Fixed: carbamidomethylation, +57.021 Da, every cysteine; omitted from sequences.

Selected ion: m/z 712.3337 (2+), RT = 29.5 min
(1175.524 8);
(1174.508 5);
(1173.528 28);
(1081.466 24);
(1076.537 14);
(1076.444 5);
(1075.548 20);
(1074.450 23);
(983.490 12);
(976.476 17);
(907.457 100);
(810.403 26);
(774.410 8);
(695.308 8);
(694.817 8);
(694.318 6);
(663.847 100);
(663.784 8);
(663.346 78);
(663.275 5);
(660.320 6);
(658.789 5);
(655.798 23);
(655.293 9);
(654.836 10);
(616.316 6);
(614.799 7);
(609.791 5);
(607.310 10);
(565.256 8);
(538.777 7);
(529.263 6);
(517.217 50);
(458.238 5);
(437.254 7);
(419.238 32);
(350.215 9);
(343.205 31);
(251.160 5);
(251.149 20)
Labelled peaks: {"y3": 343.205, "y4": 458.238, "y5": 529.263, "y6": 616.316, "y8": 810.403, "y9": 907.457, "y10": 1074.450, "y11": 1173.528, "y12++": 655.798, "b2": 251.149, "b3": 350.215, "b4": 517.217, "b10": 1081.466, "y10-H3PO4": 976.476, "y11-H3PO4": 1075.548, "b4-H3PO4": 419.238, "b10-H3PO4": 983.490, "p-H3PO4++": 663.346, "internal-PPPSAD": 565.256, "p-H3PO4++ isotope": 663.847}
Likeliest peptide: LHVS(+79.97)PPPSADPAR - 0.99
Modifications: phosphorylation on S4; Elemental formula: C59H95N18O21P; Precursor error: -9.0 ppm; Cleavages seen: 9 of 12; Source protein: PDZ and LIM domain protein 4 (PDLIM4, P50479); Species: Homo sapiens; Cleavage: one end was not made by the enzyme; Stretches of unproven order: P11-R13

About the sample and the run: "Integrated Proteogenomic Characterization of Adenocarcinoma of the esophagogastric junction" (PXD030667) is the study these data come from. The specimen is from Homo sapiens. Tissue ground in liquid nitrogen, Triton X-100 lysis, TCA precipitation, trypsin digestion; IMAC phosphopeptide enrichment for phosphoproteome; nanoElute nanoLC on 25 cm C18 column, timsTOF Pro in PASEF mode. Cleaved with trypsin.